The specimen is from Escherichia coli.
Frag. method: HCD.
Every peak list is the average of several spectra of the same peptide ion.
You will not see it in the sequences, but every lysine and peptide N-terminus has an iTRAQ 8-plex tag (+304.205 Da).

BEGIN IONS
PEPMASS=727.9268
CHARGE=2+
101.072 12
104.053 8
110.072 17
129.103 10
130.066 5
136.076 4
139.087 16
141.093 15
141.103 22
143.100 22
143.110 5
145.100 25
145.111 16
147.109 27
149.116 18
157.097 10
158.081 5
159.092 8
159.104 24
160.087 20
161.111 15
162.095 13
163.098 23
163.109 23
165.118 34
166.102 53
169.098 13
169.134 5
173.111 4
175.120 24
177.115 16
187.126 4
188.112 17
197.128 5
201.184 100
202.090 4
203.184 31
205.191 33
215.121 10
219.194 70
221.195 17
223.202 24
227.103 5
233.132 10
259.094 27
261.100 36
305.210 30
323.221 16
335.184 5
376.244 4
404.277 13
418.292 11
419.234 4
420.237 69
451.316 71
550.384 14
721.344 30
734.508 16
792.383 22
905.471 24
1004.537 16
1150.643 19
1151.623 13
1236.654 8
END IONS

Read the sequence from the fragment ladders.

With m/z 727.9268 and charge 2+, the precursor has a neutral mass of 1453.839 Da.

y ladder, starting at 19.018 for water plus a proton, read from the C-terminus:
y1 451.316: +432.298 = K(+304.21)
y2 550.384: +99.068 = V
y4 734.508: +184.124 = a gap consistent with A + L/I
From the last y ion to the intact peptide (MH+): 720.34 = an unread stretch

b series, N-terminal end first, starting from the mass of a proton (1.007):
b1 420.237: +419.230 = D with the terminal +304.21
b3 721.344: +301.107 = a gap consistent with D + W
b4 792.383: +71.039 = A
b5 905.471: +113.088 = L/I
b6 1004.537: +99.066 = V
Remaining mass between the last b ion and MH+ - H2O: 432.30 = K(+304.21)

What the steps support is D[301.107]ALVK; they leave the rest open. Each L may be isoleucine.

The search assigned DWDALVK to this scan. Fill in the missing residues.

WD weighs 301.106, for the gap of 301.107.
Peptide mass: 1453.839 Da (calculated).

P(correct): 99%
Matched peaks: 159.092 [immonium W] | 305.210 [whole tag] | 420.237 [b1] | 451.316 [y1] | 550.384 [y2] | 721.344 [b3] | 734.508 [y4] | 792.383 [b4] | 905.471 [b5] | 1004.537 [b6]